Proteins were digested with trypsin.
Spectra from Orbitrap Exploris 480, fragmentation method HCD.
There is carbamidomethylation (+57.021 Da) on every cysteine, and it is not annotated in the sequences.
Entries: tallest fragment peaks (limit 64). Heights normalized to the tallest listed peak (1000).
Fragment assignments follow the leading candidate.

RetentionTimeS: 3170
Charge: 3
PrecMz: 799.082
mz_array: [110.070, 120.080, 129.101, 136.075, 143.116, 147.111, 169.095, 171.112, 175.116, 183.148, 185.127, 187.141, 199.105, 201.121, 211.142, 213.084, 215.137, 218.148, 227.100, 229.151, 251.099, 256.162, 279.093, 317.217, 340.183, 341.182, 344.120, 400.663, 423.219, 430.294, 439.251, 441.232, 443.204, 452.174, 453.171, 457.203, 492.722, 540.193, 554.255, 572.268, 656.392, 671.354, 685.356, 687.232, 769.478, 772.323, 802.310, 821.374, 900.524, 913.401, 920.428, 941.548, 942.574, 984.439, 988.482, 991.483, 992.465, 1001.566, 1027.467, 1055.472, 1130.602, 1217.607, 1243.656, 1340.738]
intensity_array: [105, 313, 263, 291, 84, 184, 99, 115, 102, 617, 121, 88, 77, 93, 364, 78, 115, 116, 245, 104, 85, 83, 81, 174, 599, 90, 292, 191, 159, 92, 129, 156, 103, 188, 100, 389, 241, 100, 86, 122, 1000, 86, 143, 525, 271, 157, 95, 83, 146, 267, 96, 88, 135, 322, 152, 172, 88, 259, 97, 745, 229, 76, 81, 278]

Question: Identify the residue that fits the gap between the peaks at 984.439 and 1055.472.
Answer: With a residue mass of 71.037, alanine (A) matches the gap of 71.033.

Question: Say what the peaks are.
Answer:
  110.070 imm(H)
  129.101 y1-H2O
  143.116 VA-CO internal
  147.111 y1
  169.095 AP internal
  171.112 VA internal
  183.148 PI-CO internal
  185.127 IA internal
  199.105 PE-CO internal
  201.121 y2-NH3
  211.142 PI internal
  218.148 y2
  227.100 PE internal
  256.162 IAA internal
  317.217 y3
  340.183 PIE internal
  344.120 b6 2+
  400.663 b7 2+
  430.294 y4
  439.251 PEIV internal
  441.232 PIET internal
  457.203 b8 2+
  492.722 b9 2+
  572.268 PIETM internal
  656.392 y6
  685.356 PIETMI internal
  687.232 b6
  769.478 y7
  913.401 b8
  984.439 b9
  1001.566 y9
  1055.472 b10
  1130.602 y10
  1340.738 y12

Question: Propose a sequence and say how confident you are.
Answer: HGETDM[Oxidation]IIAAPIETMIPEIVAK, 0.99

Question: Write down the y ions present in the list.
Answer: y1, y2, y3, y4, y6, y7, y9, y10 and y12.

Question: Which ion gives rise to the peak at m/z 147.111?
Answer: For m/z 147.111, the assignment is y1: the last residue (K), charge 1+.

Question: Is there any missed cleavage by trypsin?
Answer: None present.